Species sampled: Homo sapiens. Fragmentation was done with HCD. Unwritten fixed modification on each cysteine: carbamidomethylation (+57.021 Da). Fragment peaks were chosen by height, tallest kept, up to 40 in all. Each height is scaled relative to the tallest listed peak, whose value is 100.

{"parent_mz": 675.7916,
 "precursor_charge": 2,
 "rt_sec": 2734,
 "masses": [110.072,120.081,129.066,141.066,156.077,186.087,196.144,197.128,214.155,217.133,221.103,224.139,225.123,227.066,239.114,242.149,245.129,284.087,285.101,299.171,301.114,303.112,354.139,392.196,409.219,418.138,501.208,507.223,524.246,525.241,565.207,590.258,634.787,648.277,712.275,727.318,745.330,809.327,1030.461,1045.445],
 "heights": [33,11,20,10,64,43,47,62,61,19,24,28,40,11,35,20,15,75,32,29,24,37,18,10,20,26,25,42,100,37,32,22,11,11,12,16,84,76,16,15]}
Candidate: QLGQDPFFDM[+15.9949]H, very strong
Modifications: oxidation on M10; Theoretical neutral mass: 1349.5710 Da; Error: -1.8 ppm; Share of listed intensity explained: 73%; Bonds covered: 8 of 10; Neutral mass: 1349.569 Da; Order taken from the database: Q1-L2, Q4-D5
Peak annotations:
* 156.08 = y1
* 303.11 = y2
* 418.14 = y3
* 565.21 = y4
* 712.28 = y5
* 809.33 = y6
* 242.15 = b2
* 299.17 = b3
* 239.11 = y2-CH4SO
* 285.10 = y2-H2O
* 354.14 = y3-CH4SO
* 501.21 = y4-CH4SO
* 648.28 = y5-CH4SO
* 745.33 = y6-CH4SO
* 224.14 = b2-H2O
* 225.12 = b2-NH3
* 409.22 = b4-H2O
* 524.25 = b5-H2O
* 1030.46 = b9-H2O
* 214.16 = a2
* 186.09 = int. GQ
* 217.13 = int. PF-CO
* 245.13 = int. PF
* 301.11 = int. GQD
* 392.20 = int. PFF
* 507.22 = int. DPFF
* 110.07 = imm. H
* 120.08 = imm. F